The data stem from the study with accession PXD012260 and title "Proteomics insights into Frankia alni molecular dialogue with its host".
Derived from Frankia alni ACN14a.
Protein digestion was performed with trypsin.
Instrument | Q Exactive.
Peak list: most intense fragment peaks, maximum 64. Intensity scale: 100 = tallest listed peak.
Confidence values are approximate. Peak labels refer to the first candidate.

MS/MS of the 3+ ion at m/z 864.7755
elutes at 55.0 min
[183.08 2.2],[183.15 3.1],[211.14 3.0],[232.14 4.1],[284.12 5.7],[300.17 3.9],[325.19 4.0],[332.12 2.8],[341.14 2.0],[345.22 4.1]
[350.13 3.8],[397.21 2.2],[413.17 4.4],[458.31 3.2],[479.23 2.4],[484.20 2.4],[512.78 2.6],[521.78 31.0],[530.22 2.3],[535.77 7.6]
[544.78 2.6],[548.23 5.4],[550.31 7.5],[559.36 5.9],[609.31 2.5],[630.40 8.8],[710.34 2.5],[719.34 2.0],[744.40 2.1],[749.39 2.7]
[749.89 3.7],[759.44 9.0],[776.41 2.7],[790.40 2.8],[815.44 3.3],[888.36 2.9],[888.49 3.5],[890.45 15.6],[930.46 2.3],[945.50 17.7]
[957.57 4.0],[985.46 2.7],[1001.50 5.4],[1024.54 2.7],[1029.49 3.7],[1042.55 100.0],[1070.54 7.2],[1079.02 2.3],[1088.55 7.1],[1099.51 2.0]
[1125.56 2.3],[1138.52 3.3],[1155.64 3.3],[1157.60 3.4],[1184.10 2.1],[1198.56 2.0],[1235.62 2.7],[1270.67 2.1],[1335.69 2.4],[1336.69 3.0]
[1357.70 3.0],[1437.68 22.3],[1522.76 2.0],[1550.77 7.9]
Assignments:
y10: 1042.55
y10^2: 521.78
b12: 1437.68
y9: 945.50
b7: 890.45
y7: 759.44
y6: 630.40
b13: 1550.77
b9-H2O^2: 535.77
b4: 550.31
b9-H2O: 1070.54
b9: 1088.55
y5: 559.36
int PGE: 284.12
int PTFSD: 548.23
int PGEE: 413.17
y3: 345.22
y2: 232.14
b2: 300.17
int FSD: 350.13
y8: 888.49
y11: 1155.64
y4: 458.31
int IP-CO: 183.15
y13: 1357.70
int IP: 211.14
int FSD-H2O: 332.12
b10: 1235.62
b6: 776.41
y10-H2O: 1024.54
b9^2: 544.78
y10-H2O^2: 512.78
b10-H2O^2: 609.31
b12-H2O^2: 710.34
int PGEEA: 484.20
int IPGE: 397.21
y12: 1270.67
b12^2: 719.34
a13: 1522.76
ID: IWLHPENPTFSDIPGEEATILGR - 99%
Precursor error: +1.0 ppm
Matched intensity: 82%
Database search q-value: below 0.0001
Protein: LexA repressor (lexA, Q0RDY1)
Protein positions: 223-245
Protein's organism: Frankia alni
Measured neutral mass: 2591.305 Da
Order taken from the database: I1-W2, L3-H4, P5-E6, P8-T9, G22-R23